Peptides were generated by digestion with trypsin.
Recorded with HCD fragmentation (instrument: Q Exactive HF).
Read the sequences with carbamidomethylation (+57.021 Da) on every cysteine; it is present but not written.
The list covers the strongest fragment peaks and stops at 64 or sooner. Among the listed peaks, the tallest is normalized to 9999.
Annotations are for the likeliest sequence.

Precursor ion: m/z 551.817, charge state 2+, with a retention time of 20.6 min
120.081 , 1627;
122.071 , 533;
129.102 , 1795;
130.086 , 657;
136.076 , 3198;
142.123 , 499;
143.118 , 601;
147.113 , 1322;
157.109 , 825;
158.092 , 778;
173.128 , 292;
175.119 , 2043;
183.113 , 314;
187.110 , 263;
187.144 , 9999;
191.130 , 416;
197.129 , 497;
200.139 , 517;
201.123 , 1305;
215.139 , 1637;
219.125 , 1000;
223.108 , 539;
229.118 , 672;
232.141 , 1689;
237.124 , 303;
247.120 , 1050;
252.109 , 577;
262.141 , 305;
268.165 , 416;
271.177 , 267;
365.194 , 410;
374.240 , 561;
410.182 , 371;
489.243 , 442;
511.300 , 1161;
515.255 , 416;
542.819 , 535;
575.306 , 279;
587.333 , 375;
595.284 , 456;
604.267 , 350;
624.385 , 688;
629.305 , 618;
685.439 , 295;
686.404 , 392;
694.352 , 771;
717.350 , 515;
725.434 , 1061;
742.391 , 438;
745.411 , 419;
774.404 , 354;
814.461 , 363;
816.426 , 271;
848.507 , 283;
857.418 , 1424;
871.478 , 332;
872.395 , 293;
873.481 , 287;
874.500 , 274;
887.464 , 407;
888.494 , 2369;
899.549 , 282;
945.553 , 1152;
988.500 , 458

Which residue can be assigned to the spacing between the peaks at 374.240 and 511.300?
Gap: 137.060 | Match: histidine (H) | Residue mass: 137.059

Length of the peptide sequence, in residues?
Residues: 9.

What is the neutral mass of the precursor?
A neutral mass of 1101.619 Da follows from (m/z − 1.00728) × 2.

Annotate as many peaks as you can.
- 147.113: y1
- 374.240: y3
- 511.300: y4
- 624.385: y5
- 725.434: y6
- 888.494: y7
- 215.139: b2
- 129.102: y1-H2O
- 130.086: y1-NH3
- 197.129: b2-H2O
- 187.144: a2
- 252.109: int. HN
- 365.194: int. IHN
- 136.076: imm. Y

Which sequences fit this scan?
TIYTIHNLK
Probability correct: 0.99
Probable second peptide in the scan: RPYAVVQLR, charge 2, m/z 551.33; its peaks: y1 175.119, b5 587.333, y6 685.439, b7 814.461, y8 945.553